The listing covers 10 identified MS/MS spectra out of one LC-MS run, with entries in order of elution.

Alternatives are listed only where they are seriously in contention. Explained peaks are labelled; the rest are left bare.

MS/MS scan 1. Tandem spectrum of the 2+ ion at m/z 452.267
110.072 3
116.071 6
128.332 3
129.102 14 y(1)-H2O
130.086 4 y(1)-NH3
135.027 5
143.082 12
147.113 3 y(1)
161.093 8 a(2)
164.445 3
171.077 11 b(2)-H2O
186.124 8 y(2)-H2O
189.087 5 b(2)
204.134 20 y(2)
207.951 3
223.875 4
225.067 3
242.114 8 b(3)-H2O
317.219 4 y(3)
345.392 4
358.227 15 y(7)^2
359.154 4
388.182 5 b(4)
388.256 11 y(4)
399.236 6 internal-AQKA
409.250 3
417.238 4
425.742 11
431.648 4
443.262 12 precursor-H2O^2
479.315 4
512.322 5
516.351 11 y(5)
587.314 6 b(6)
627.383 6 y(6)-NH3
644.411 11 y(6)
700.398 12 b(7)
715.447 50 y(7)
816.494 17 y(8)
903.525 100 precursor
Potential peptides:
1. STAQKAIGK (almost certain, 99%)
Mods: none | Share of listed intensity explained: 81% | From protein: Dihydropyrimidinase-related protein 3 (DPYSL3, Q14195) | Position in protein: 337-345 | Measured neutral mass: 902.519 Da | Order not shown by the fragments: none

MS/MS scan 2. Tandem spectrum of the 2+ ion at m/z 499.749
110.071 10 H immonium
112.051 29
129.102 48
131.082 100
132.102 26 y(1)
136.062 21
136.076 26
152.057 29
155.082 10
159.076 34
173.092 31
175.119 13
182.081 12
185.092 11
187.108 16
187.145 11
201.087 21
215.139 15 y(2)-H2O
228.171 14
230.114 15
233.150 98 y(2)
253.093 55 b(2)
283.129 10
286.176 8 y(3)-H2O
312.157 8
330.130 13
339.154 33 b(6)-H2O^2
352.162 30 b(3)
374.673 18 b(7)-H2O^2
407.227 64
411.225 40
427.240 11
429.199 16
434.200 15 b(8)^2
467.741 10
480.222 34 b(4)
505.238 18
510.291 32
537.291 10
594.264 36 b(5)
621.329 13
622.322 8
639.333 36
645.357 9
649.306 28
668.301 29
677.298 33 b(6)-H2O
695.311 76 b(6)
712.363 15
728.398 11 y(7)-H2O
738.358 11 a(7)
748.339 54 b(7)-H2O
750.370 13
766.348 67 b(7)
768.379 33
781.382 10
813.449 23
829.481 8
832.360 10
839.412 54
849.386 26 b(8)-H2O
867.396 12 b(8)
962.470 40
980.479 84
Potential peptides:
1. DHVQNTATL (almost certain, 99%)
Mods: none | Share of listed intensity explained: 38% | From protein: Filamin A-interacting protein 1-like (FILIP1L, Q4L180) | Position in protein: 909-917 | Measured neutral mass: 997.483 Da | Order not shown by the fragments: D1-H2
Further peaks fit a co-eluting peptide: SAAEEVKTY (2+), giving b(2) 159.076, y(1) 182.081, b(3) 230.114, y(2) 283.129, y(3) 411.225, y(4) 510.291, y(5) 639.333, y(6) 768.379, y(7) 839.412

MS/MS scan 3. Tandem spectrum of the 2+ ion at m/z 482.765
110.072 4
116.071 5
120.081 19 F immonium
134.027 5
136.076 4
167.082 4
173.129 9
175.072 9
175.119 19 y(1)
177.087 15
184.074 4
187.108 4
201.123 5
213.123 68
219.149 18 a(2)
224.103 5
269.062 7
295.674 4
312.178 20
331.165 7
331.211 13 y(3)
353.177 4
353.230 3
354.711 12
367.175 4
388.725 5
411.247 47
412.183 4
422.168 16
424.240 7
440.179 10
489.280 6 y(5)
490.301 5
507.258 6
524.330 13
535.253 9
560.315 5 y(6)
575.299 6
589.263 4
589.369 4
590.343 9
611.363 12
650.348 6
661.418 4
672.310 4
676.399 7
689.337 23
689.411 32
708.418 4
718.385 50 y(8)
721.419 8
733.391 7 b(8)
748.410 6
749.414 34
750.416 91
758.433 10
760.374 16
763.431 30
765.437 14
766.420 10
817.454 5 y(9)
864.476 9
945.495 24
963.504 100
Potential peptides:
1. FVGTAGTVGR (almost certain, 99%)
Mods: none | Share of listed intensity explained: 15% | From protein: Testis-specific Y-encoded-like protein 5 (TSPYL5, Q86VY4) | Position in protein: 122-131 | Measured neutral mass: 963.515 Da | Order not shown by the fragments: G3-T4, G6-T7

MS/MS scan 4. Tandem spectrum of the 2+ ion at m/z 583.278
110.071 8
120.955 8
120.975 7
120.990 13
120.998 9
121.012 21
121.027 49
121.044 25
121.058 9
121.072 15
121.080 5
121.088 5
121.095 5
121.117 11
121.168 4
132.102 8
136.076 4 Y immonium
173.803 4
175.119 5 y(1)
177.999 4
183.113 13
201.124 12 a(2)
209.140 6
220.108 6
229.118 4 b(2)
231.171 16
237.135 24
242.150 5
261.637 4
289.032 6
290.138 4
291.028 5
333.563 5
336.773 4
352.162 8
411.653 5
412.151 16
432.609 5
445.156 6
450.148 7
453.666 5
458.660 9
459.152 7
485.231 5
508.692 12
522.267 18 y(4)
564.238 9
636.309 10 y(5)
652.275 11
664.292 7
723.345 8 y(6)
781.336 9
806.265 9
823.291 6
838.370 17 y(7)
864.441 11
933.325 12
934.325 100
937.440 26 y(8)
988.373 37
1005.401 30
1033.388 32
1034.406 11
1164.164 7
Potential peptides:
1. EVVDSNPYSR (highly likely, 90%)
Mods: none | Share of listed intensity explained: 13% | From protein: Ubiquitin-like modifier-activating enzyme 5 (UBA5, Q9GZZ9) | Position in protein: 46-55 | Measured neutral mass: 1164.541 Da | Order not shown by the fragments: E1-V2, P7-S9

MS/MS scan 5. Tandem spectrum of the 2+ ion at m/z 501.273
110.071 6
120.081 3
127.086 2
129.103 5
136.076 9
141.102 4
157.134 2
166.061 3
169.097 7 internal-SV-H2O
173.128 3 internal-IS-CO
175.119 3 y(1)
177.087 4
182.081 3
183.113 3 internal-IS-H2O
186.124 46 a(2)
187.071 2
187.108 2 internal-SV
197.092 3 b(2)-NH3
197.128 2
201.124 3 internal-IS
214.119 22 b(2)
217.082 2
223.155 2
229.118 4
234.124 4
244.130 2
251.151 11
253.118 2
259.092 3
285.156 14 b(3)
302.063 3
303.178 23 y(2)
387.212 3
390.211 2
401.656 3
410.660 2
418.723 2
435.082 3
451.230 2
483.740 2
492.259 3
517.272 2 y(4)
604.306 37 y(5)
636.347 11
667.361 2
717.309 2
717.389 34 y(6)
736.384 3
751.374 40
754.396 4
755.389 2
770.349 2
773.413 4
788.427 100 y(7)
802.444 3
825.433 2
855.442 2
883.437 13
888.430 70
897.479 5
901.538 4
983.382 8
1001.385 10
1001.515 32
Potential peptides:
1. NVAISVDQR (almost certain, 99%)
Mods: none | Share of listed intensity explained: 48% | From protein: E3 ubiquitin-protein ligase TRIM22 (TRIM22, Q8IYM9) | Position in protein: 313-321 | Measured neutral mass: 1000.531 Da | Order not shown by the fragments: N1-V2, V6-D7

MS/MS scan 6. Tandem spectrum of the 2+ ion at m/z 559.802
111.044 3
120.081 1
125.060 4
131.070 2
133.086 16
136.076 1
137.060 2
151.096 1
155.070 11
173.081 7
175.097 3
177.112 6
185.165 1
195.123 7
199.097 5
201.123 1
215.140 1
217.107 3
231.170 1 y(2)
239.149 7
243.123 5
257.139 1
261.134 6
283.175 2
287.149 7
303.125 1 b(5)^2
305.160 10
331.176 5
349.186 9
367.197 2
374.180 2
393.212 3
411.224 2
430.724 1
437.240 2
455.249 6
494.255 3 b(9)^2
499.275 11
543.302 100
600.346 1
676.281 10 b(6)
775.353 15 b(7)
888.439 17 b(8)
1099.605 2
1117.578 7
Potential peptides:
1. SHDQHAVLVL (almost certain, 98%)
Mods: none | Share of listed intensity explained: 15% | From protein: E3 ubiquitin-protein ligase HUWE1 (HUWE1, Q7Z6Z7) | Position in protein: 3870-3879 | Measured neutral mass: 1117.589 Da | Order not shown by the fragments: S1-H5

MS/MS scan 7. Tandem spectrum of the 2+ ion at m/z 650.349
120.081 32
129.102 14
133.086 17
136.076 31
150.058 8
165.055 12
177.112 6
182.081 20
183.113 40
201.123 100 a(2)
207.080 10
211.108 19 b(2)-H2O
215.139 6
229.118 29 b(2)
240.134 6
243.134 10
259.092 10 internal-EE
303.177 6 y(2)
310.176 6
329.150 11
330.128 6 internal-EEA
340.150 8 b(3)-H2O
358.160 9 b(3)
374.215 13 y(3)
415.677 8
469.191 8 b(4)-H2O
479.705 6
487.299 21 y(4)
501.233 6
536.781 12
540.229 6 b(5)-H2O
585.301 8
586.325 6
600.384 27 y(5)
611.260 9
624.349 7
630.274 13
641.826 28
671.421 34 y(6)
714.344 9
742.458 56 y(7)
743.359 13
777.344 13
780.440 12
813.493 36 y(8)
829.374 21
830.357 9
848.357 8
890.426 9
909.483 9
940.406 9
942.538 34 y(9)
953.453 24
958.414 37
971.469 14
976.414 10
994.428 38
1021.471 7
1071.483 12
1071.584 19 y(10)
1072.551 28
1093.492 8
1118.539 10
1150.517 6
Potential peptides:
1. EVEEAAAIIAQR (almost certain, 99%)
Mods: none | Share of listed intensity explained: 41% | From protein: Drebrin (DBN1, Q16643) | Position in protein: 275-286 | Measured neutral mass: 1298.683 Da | Order not shown by the fragments: E1-V2, Q11-R12
Further peaks fit a co-eluting peptide: EVIEDEKQFY (2+), giving y(1) 182.081, y(2) 329.150, y(4) 585.301, y(5) 714.344, y(6) 829.374, y(7) 958.414, b(8) 971.469, b(9) 1118.539

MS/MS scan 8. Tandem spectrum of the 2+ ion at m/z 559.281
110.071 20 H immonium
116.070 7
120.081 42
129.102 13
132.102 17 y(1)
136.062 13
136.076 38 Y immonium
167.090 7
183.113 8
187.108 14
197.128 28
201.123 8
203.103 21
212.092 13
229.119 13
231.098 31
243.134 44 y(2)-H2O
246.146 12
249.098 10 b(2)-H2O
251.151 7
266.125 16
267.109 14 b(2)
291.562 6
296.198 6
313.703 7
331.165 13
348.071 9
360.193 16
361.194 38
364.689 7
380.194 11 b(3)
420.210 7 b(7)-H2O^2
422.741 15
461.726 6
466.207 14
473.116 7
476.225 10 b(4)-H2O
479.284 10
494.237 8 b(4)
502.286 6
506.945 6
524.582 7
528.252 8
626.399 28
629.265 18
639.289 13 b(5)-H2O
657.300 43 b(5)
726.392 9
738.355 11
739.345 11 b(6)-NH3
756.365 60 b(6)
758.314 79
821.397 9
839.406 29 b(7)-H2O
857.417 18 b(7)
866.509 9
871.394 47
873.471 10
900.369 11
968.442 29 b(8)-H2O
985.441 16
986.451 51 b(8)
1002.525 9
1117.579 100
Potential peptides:
1. EHLNYVTEI (almost certain, 99%)
Mods: none | Share of listed intensity explained: 35% | From protein: Diacylglycerol kinase zeta (DGKZ, Q13574) | Position in protein: 734-742 | Measured neutral mass: 1116.547 Da | Order not shown by the fragments: E1-H2

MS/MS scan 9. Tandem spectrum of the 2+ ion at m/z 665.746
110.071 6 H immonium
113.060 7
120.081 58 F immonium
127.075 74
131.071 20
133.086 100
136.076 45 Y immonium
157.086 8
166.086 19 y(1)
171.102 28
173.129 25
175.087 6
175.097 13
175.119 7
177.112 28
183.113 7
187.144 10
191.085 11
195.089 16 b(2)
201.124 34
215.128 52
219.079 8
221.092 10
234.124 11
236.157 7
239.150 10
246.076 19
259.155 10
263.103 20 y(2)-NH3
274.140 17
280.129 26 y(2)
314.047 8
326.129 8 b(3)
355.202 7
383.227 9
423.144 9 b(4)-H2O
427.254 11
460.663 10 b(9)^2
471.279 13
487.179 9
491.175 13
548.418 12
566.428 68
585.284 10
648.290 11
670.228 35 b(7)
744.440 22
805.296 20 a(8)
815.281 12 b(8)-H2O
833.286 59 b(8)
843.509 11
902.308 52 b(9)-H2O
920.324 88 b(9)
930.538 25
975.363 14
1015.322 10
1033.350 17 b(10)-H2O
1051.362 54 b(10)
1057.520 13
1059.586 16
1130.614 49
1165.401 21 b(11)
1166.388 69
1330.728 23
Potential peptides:
1. GHMDDGGYSMNF (almost certain, 99%)
Mods: none | Share of listed intensity explained: 38% | Measured neutral mass: 1329.477 Da | Order not shown by the fragments: G1-H2, D4-G7
Further peaks fit a co-eluting peptide: TVAESVSQQILR (2+), giving y(1) 175.119, b(2) 201.124, y(6) 744.440, y(7) 843.509, y(8) 930.538, y(9) 1059.586, y(10) 1130.614

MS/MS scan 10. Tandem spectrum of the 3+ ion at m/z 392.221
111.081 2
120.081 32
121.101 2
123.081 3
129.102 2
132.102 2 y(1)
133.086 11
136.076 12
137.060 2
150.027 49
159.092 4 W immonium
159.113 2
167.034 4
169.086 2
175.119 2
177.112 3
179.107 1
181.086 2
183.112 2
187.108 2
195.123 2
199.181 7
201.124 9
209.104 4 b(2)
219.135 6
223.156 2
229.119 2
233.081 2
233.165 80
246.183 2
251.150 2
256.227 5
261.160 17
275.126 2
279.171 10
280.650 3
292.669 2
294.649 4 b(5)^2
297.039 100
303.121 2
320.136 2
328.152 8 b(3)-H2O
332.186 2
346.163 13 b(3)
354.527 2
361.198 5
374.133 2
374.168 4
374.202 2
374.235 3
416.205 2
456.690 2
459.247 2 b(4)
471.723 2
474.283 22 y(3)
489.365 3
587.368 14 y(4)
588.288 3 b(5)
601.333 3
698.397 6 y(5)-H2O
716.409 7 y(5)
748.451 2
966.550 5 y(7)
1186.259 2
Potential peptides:
1. AHHLELWRL (almost certain, 99%)
Mods: none | Share of listed intensity explained: 18% | From protein: U3 small nucleolar RNA-associated protein 4 homolog (UTP4, Q969X6) | Position in protein: 352-360 | Measured neutral mass: 1173.641 Da | Order not shown by the fragments: A1-H2, W7-R8

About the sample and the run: The sample originates from Homo sapiens. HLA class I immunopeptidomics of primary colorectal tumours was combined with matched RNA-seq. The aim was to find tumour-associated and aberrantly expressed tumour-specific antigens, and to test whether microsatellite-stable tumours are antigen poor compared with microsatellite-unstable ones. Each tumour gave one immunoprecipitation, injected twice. The peptides were not produced by a protease digestion step. The measurements were made on Orbitrap Ascend.